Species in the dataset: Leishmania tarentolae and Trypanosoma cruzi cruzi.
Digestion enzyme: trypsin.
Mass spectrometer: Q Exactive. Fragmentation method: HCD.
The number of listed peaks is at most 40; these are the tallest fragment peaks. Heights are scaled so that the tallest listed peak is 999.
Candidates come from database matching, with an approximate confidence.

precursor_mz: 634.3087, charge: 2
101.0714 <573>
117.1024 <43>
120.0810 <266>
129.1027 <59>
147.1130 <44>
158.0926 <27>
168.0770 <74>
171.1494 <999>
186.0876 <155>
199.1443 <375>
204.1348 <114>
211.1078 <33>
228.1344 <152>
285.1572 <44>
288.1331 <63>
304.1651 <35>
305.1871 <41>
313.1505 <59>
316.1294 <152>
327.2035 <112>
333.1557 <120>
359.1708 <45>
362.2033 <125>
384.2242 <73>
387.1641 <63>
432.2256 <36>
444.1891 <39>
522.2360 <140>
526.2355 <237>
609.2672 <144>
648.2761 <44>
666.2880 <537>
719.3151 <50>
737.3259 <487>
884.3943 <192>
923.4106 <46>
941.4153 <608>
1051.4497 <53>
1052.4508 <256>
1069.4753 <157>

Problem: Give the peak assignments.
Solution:
y1 +K	147.1130
y2 +G	204.1348
y4 +GT	362.2033
y5 +C(+57.02)	522.2360
y6 +S	609.2672
y7 +G	666.2880
y8 +A	737.3259
y9 +F	884.3943
y10 +G	941.4153
y11 +Q	1069.4753
b2 +VV	199.1443
b3 +Q	327.2035
b4 +G	384.2242
y1-H2O	129.1027
y7-H2O	648.2761
y8-H2O	719.3151
y10-H2O	923.4106
y11-NH3	1052.4508
y11-H2O++	526.2355
a2	171.1494
internal-QG-CO	158.0926
internal-QG	186.0876
internal-VQ	228.1344
internal-VQG	285.1572
internal-QGF	333.1557
internal-VQGF	432.2256
immonium Q	101.0714
immonium F	120.0810

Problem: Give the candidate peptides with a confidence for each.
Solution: VVQGFAGSC(+57.02)GTGK
Match probability: 99%
Next best: none

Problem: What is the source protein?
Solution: G domain-containing protein (LtaPh_3232400, A0A640KQH9, Leishmania tarentolae), residues 724 to 736.

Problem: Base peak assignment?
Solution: The signal at m/z 171.1494 corresponds to a2, namely the first 2 residues (VV), charge 1+, minus CO.

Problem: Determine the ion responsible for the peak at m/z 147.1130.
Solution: Identity of m/z 147.1130: y1 - the last residue (K), charge 1+.